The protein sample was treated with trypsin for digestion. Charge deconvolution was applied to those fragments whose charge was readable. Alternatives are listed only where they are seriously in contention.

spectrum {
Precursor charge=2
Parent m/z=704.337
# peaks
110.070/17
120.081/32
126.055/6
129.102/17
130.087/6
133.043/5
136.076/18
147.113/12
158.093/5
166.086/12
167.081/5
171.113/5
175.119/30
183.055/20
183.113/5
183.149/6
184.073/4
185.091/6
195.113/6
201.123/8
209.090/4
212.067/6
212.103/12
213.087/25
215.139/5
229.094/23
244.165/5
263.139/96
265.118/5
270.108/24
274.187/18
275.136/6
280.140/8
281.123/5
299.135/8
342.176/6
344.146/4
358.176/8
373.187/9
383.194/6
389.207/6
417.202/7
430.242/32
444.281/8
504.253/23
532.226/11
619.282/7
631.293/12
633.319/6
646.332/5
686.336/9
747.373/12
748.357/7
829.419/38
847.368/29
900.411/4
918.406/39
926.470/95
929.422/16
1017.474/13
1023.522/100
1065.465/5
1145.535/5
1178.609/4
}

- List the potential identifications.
  AAHHDVTDAVQPF
Conf.: 99%

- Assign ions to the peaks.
  - 166.09: y1 +F
- 263.14: y2 +P
- 280.14: b3 +AAH
- 417.20: b4 +H
- 532.23: b5 +D
- 631.29: b6 +V
- 847.37: b8 +TD
- 918.41: b9 +A
- 1017.47: b10 +V
- 1145.54: b11 +Q
- 373.19: y3-H2O
- 389.21: a4
- 110.07: Imm-H
- 120.08: Imm-F

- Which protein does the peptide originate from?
  ubiquitinyl hydrolase 1 (LOC118272930, A0A9R0D9M9, Spodoptera frugiperda), residues 946 to 958 (shared; other genes: 1).

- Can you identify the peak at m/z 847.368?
  m/z 847.368: b8, the first 8 residues (AAHHDVTD), charge 1+.

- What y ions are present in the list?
  y1 and y2.